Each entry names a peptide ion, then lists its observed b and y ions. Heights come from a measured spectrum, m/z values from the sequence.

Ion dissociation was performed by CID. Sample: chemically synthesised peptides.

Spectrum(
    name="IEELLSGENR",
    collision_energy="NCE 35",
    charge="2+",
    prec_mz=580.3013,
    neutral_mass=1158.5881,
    peaks=[(562.258, 100.0, "y5+"), (675.342, 46.0, "y6+"), (475.226, 45.0, "y4+"), (917.469, 42.0, "y8+"), (598.345, 34.0, "b5+"), (485.261, 32.0, "b4+"), (243.134, 22.0, "b2+"), (372.177, 21.0, "b3+"), (788.426, 20.0, "y7+"), (685.377, 17.0, "b6+"), (289.162, 7.0, "y2+"), (418.204, 6.0, "y3+"), (459.238, 4.0, "y8++"), (871.441, 4.0, "b8+"), (523.759, 3.0, "y9++"), (742.398, 3.0, "b7+"), (1046.511, 3.0, "y9+"), (338.175, 2.0, "y6++"), (985.484, 2.0, "b9+")]
)

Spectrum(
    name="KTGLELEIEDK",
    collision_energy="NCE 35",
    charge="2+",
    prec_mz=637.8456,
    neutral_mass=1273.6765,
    peaks=[(1146.589, 100.0, "y10+"), (1045.541, 60.0, "y9+"), (1013.551, 52.0, "b9+"), (1128.578, 42.0, "b10+"), (262.140, 32.0, "y2+"), (504.266, 28.0, "y4+"), (875.436, 27.0, "y7+"), (746.393, 25.0, "y6+"), (771.425, 21.0, "b7+"), (884.509, 15.0, "b8+"), (373.700, 12.0, "y6++"), (529.298, 8.0, "b5+"), (391.182, 7.0, "y3+"), (988.520, 7.0, "y8+"), (642.382, 6.0, "b6+"), (230.150, 3.0, "b2+"), (400.255, 3.0, "b4+"), (573.798, 2.0, "y10++"), (523.274, 1.0, "y9++")]
)

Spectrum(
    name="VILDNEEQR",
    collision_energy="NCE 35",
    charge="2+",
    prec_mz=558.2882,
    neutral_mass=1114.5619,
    peaks=[(903.417, 100.0, "y7+"), (452.212, 40.0, "y7++"), (790.333, 34.0, "y6+"), (213.160, 23.0, "b2+"), (675.306, 15.0, "y5+"), (432.220, 8.0, "y3+"), (508.754, 7.0, "y8++"), (303.178, 6.0, "y2+"), (326.244, 6.0, "b3+"), (441.271, 5.0, "b4+"), (175.119, 2.0, "y1+"), (281.135, 2.0, "y4++"), (684.356, 2.0, "b6+"), (813.399, 2.0, "b7+"), (941.457, 2.0, "b8+"), (1016.501, 2.0, "y8+")]
)

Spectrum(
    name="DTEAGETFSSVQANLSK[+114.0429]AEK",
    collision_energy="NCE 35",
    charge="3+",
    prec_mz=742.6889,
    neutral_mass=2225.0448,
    peaks=[(905.453, 100.0, "y16++"), (812.420, 91.0, "y14++"), (940.971, 78.0, "y17++"), (1005.492, 46.0, "y18++"), (761.897, 44.0, "y13++"), (688.362, 43.0, "y12++"), (704.273, 30.0, "b7+"), (676.362, 29.0, "y5+"), (903.489, 24.0, "y7+"), (644.846, 18.0, "y11++"), (876.942, 18.0, "y15++"), (417.162, 16.0, "b4+"), (603.226, 16.0, "b6+"), (1040.477, 12.0, "b19++"), (551.796, 10.0, "y9++"), (938.374, 10.0, "b9+"), (474.183, 9.0, "b5+"), (851.342, 9.0, "b8+"), (975.956, 9.0, "b18++"), (346.124, 8.0, "b3+"), (974.527, 8.0, "y8+"), (589.330, 7.0, "y4+"), (601.330, 7.0, "y10++"), (1102.585, 5.0, "y9+"), (1288.686, 5.0, "y11+"), (217.082, 4.0, "b2+"), (347.193, 4.0, "y3+"), (487.767, 4.0, "y8++"), (789.446, 4.0, "y6+"), (276.155, 3.0, "y2+"), (338.685, 3.0, "y5++"), (452.248, 3.0, "y7++"), (1025.406, 3.0, "b10+"), (395.227, 2.0, "y6++"), (1201.654, 2.0, "y10+")]
)

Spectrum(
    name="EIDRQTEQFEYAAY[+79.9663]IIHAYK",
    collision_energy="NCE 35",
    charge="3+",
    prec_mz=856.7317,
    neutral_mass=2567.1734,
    peaks=[(1058.507, 100.0, "y8+"), (1129.544, 82.1, "y9+"), (987.470, 75.0, "y7+"), (646.807, 64.3, "y10++"), (744.440, 60.7, "y6+"), (711.329, 57.1, "y11++"), (518.272, 53.6, "y4+"), (631.356, 46.4, "y5+"), (755.844, 46.4, "b12++"), (913.413, 46.4, "y14++"), (1000.469, 46.4, "b8+"), (638.794, 44.6, "b10++"), (1276.580, 42.9, "b10+"), (791.363, 41.1, "b13++"), (529.757, 39.3, "y8++"), (565.276, 39.3, "y9++"), (1292.608, 35.7, "y10+"), (1094.491, 33.9, "b17++"), (574.273, 32.1, "b9++"), (1147.538, 32.1, "b9+"), (1211.541, 32.1, "b19++"), (720.326, 30.4, "b11++"), (743.368, 30.4, "b6+"), (381.213, 25.0, "y3+"), (872.411, 25.0, "b7+"), (1439.644, 21.4, "b11+"), (784.863, 19.6, "y12++"), (969.419, 19.6, "b15++"), (500.738, 17.9, "b8++"), (1510.681, 14.3, "b12+"), (642.321, 12.5, "b5+"), (1421.650, 12.5, "y11+"), (310.176, 10.7, "y2+"), (494.239, 10.7, "y7++"), (514.262, 10.7, "b4+"), (1163.531, 10.7, "y18++"), (848.892, 8.9, "y13++"), (372.724, 7.1, "y6++"), (1106.017, 7.1, "y17++"), (372.188, 5.4, "b6++"), (1025.962, 5.4, "b16++"), (1027.967, 5.4, "y16++"), (316.182, 3.6, "y5++"), (436.709, 3.6, "b7++"), (1568.719, 3.6, "y12+"), (358.161, 1.8, "b3+"), (963.937, 1.8, "y15++"), (1581.718, 1.8, "b13+")]
)

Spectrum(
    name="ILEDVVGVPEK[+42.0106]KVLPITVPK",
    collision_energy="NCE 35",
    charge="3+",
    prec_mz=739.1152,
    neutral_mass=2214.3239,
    peaks=[(695.937, 100.0, "y12++"), (773.982, 91.0, "y14++"), (995.085, 85.0, "y18++"), (823.516, 77.0, "y15++"), (825.472, 31.0, "b8+"), (930.564, 27.0, "y17++"), (669.382, 21.0, "b6+"), (654.419, 19.0, "y6+"), (570.313, 16.0, "b5+"), (724.922, 13.0, "b13++"), (873.050, 13.0, "y16++"), (781.464, 11.0, "b14++"), (726.403, 9.0, "b7+"), (767.503, 9.0, "y7+"), (1051.567, 9.0, "b10+"), (1035.116, 6.0, "b19++"), (675.387, 5.0, "b12++"), (937.056, 5.0, "b17++"), (986.590, 5.0, "b18++"), (471.245, 4.0, "b4+"), (582.889, 4.0, "y10++"), (647.411, 4.0, "y11++"), (866.571, 4.0, "y8+"), (227.175, 3.0, "b2+"), (244.166, 3.0, "y2+"), (356.218, 3.0, "b3+"), (444.282, 3.0, "y4+"), (497.837, 3.0, "y9++"), (557.366, 3.0, "y5+"), (922.524, 3.0, "b9+"), (343.234, 2.0, "y3+"), (611.340, 2.0, "b11++"), (829.990, 2.0, "b15++"), (327.713, 1.0, "y6++"), (384.255, 1.0, "y7++"), (886.532, 1.0, "b16++")]
)

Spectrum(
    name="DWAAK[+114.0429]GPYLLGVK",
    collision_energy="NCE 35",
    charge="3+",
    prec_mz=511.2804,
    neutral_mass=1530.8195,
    peaks=[(615.864, 100.0, "y11++"), (580.345, 39.0, "y10++"), (302.114, 27.0, "b2+"), (544.827, 15.0, "y9++"), (395.247, 11.0, "y7++"), (423.758, 11.0, "y8++"), (303.203, 8.0, "y3+"), (846.508, 8.0, "y8+"), (373.151, 7.0, "b3+"), (444.188, 5.0, "b4+"), (502.235, 5.0, "b8++"), (686.326, 5.0, "b5+"), (416.287, 4.0, "y4+"), (529.371, 4.0, "y5+"), (789.487, 4.0, "y7+"), (343.666, 3.0, "b5++"), (558.777, 3.0, "b9++"), (692.434, 3.0, "y6+"), (693.364, 3.0, "b12++"), (372.177, 2.0, "b6++"), (615.319, 2.0, "b10++"), (743.347, 2.0, "b6+"), (708.904, 1.0, "y12++")]
)

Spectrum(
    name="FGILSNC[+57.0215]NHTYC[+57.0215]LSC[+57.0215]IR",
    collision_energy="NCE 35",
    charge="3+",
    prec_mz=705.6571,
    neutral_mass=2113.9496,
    peaks=[(842.853, 100.0, "y13++"), (899.395, 84.0, "y14++"), (799.337, 23.0, "y12++"), (984.448, 13.0, "y16++"), (318.181, 11.0, "b3+"), (834.369, 9.0, "b14++"), (955.937, 9.0, "y15++"), (742.316, 7.0, "y11++"), (535.266, 6.0, "y4+"), (808.380, 6.0, "y6+"), (431.265, 5.0, "b4+"), (632.340, 5.0, "b6+"), (662.300, 5.0, "y10++"), (536.749, 4.0, "y8++"), (605.279, 4.0, "y9++"), (648.350, 4.0, "y5+"), (734.311, 3.0, "b12++"), (790.853, 3.0, "b13++"), (792.371, 3.0, "b7+"), (971.444, 3.0, "y7+"), (404.694, 2.0, "y6++"), (448.234, 2.0, "y3+"), (486.225, 2.0, "y7++"), (518.297, 2.0, "b5+"), (654.296, 2.0, "b11++"), (572.764, 1.0, "b10++"), (906.414, 1.0, "b8+"), (1072.491, 1.0, "y8+")]
)

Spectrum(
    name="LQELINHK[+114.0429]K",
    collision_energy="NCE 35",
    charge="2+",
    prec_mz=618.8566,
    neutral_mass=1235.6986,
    peaks=[(995.563, 100.0, "y7+"), (640.353, 81.0, "y4+"), (753.437, 69.0, "y5+"), (866.521, 59.0, "y6+"), (371.193, 52.0, "b3+"), (389.251, 43.0, "y2+"), (498.285, 43.0, "y7++"), (242.150, 41.0, "b2+"), (526.310, 36.0, "y3+"), (562.315, 35.0, "y8++"), (484.277, 33.0, "b4+"), (848.462, 26.0, "b7+"), (1090.600, 17.0, "b8+"), (597.361, 14.0, "b5+"), (545.804, 8.0, "b8++"), (433.764, 5.0, "y6++"), (711.404, 5.0, "b6+"), (377.222, 2.0, "y5++")]
)

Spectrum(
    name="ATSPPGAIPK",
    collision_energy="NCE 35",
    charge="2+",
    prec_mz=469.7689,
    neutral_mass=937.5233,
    peaks=[(383.727, 100.0, "y8++"), (766.446, 43.6, "y8+"), (679.414, 38.5, "y7+"), (340.211, 23.1, "y7++"), (173.092, 12.8, "b2+"), (244.166, 12.8, "y2+"), (695.372, 12.8, "b8+"), (582.361, 10.3, "y6+"), (434.250, 5.1, "y9++"), (454.230, 5.1, "b5+"), (357.250, 2.6, "y3+")]
)

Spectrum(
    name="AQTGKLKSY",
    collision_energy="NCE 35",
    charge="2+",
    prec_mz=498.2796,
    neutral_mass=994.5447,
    peaks=[(796.456, 100.0, "y7+"), (727.446, 46.8, "b7+"), (269.113, 36.4, "y2+"), (398.732, 36.4, "y7++"), (695.409, 33.8, "y6+"), (407.743, 32.5, "b8++"), (200.103, 29.9, "b2+"), (182.081, 23.4, "y1+"), (814.478, 23.4, "b8+"), (599.351, 15.6, "b6+"), (462.761, 14.3, "y8++"), (301.151, 10.4, "b3+"), (397.208, 10.4, "y3+"), (510.292, 9.1, "y4+"), (486.267, 6.5, "b5+"), (364.227, 5.2, "b7++"), (638.387, 5.2, "y5+"), (358.172, 1.3, "b4+")]
)

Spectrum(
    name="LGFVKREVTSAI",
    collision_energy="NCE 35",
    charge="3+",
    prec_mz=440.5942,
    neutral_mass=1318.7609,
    peaks=[(594.840, 100.0, "b11++"), (559.322, 4.0, "b10++"), (575.335, 4.0, "y10++"), (619.330, 4.0, "y6+"), (132.102, 3.0, "y1+"), (391.219, 3.0, "y4+"), (603.846, 3.0, "y11++"), (417.250, 2.0, "b4+"), (388.219, 1.0, "y7++"), (515.806, 1.0, "b9++")]
)